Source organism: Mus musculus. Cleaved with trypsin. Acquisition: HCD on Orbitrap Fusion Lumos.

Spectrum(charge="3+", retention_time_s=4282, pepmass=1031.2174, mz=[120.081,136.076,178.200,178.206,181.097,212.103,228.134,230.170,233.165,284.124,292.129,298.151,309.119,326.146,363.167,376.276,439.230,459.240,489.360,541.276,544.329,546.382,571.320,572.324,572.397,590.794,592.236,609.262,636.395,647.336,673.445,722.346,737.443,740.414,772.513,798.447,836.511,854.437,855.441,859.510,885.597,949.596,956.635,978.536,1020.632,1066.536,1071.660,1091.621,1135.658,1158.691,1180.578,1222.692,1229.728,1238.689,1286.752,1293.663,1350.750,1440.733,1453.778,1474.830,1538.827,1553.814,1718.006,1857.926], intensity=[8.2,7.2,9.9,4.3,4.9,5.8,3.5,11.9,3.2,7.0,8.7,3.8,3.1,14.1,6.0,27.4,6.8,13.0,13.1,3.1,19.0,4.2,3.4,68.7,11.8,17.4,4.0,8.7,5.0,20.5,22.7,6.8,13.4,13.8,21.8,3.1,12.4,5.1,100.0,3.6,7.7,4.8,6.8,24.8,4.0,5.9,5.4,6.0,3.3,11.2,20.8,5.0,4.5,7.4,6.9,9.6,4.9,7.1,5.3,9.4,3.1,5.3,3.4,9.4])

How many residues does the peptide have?
The peptide is 26 residues long.

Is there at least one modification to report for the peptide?
Affirmative: a TMT 6/10/11-plex tag on the N-terminus, oxidation on M24 and a TMT 6/10/11-plex tag on K26.

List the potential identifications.
(+229.16)-DGGIPADPNNIFLSTGASDAIVTM(+15.99)LK(+229.16)
Confidence: 99%
Not ruled out: none found

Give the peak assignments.
120.081 immonium F; 212.103 internal PN; 228.134 internal NI; 230.170 whole tag; 284.124 internal PAD; 326.146 internal PNN; 376.276 y1; 439.230 internal PNNI; 459.240 b3; 489.360 y2; 544.329 a4; 572.324 b4; 572.397 y3-CH4SO; 609.262 internal PADPNN; 636.395 y3; 673.445 y4-CH4SO; 737.443 y4; 740.414 b6; 772.513 y5-CH4SO; 836.511 y5; 855.441 b7; 885.597 y6-CH4SO; 949.596 y6; 956.635 y7-CH4SO; 1020.632 y7; 1066.536 b9; 1071.660 y8-CH4SO; 1135.658 y8; 1158.691 y9-CH4SO; 1180.578 b10; 1222.692 y9; 1229.728 y10-CH4SO; 1286.752 y11-CH4SO; 1293.663 b11; 1350.750 y11; 1440.733 b12; 1474.830 y13-CH4SO; 1538.827 y13; 1553.814 b13